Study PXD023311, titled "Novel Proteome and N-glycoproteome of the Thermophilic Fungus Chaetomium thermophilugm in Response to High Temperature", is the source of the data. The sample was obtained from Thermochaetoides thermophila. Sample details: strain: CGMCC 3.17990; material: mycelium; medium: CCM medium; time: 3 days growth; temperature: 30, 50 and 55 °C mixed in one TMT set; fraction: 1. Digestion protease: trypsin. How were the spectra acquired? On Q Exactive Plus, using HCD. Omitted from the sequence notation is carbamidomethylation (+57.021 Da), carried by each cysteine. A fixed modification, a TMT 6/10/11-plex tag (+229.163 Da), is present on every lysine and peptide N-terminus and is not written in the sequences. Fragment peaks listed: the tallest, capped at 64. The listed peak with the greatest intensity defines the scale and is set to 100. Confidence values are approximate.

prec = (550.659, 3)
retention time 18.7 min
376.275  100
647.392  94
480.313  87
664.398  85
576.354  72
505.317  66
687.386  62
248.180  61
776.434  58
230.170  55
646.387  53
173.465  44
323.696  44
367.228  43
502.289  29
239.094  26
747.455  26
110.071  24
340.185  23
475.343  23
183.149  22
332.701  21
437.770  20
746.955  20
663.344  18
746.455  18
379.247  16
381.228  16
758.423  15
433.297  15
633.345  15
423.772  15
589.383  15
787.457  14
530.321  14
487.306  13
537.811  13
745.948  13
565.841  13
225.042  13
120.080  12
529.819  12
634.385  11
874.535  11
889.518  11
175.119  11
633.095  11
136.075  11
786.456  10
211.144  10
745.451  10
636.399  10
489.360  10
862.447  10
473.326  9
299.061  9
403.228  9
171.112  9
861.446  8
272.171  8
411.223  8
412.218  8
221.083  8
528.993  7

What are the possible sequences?
HIPSPLEAAEK (0.99)

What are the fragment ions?
immonium H 110.07
IP-CO internal 183.15
IP internal 211.14
tag ion 230.17
b4-H2O(2+) 323.70
b4(2+) 332.70
PLE internal 340.19
b1 367.23
y1 376.28
b5(2+) 381.23
PLEA internal 411.22
b6(2+) 437.77
b2 480.31
y2-H2O 487.31
b7(2+) 502.29
y2 505.32
b8(2+) 537.81
y3 576.35
a4 636.40
b4-H2O 646.39
y4 647.39
b4 664.40
y5-H2O 758.42
y5 776.43
b6 874.54
y6 889.52

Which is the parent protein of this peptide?
116 kDa u5 small nuclear ribonucleoprotein component-like protein (CTHT_0054900, G0SBV2, Chaetomium thermophilum), residues 481 to 491.